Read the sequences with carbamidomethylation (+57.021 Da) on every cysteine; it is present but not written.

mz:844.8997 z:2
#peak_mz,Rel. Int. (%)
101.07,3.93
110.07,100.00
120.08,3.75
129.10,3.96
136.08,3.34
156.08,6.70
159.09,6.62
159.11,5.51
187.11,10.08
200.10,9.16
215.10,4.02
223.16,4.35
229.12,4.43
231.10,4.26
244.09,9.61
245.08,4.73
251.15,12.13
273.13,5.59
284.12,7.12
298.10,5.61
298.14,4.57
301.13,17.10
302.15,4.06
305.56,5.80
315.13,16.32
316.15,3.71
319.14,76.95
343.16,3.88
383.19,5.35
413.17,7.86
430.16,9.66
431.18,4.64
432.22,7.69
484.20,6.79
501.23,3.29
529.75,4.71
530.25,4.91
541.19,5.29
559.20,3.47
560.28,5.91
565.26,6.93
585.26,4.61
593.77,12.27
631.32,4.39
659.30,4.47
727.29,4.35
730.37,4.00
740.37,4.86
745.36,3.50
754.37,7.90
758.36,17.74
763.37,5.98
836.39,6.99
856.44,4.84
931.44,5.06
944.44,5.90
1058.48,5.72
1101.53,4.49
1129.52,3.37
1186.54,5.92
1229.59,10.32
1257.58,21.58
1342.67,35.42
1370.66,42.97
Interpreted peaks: 110.07 = immonium H, 319.14 = y2, 1370.66 = b12, 1342.67 = a12, 1257.58 = b11, 758.36 = b6, 301.13 = y2-H2O, 593.77 = b10^2+, 251.15 = internal LH, 1229.59 = a11, 200.10 = internal AGA, 754.37 = b13^2+, 432.22 = y3, 836.39 = parent-NH3^2+, 565.26 = b9^2+, 159.09 = immonium W, 1186.54 = b10, 560.28 = y5, 944.44 = b7, 1058.48 = b8, 931.44 = y8, 530.25 = b8^2+ isotope, 529.75 = b8^2+, 585.26 = b10-NH3^2+, 1101.53 = a9, 659.30 = b5, 631.32 = y6, 223.16 = internal LH-CO, 730.37 = a6, 745.36 = y7, 1129.52 = b9, 136.08 = immonium Y
Top candidate: CDRNLVWNAGALHY
Estimated confidence: very strong
Modified residues: only the fixed ones
Molecular formula: C74H109N23O21S
Theoretical neutral mass: 1687.7889 Da
Precursor error: -2.4 ppm
Share of listed intensity explained: 72%
Bond coverage: 9 of 13
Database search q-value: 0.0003
Source protein: Collagen alpha-1(VI) chain (Col6a1, Q04857)
Location: 79-92
Organism: Mus musculus
Precursor neutral mass: 1687.785 Da

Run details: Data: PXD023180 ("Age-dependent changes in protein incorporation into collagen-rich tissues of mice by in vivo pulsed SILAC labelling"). Species sampled: Mus musculus. Sample conditions: treatment: pulsed SILAC heavy lysine diet. Proteolysis was carried out with trypsin. How were the ions fragmented? By HCD.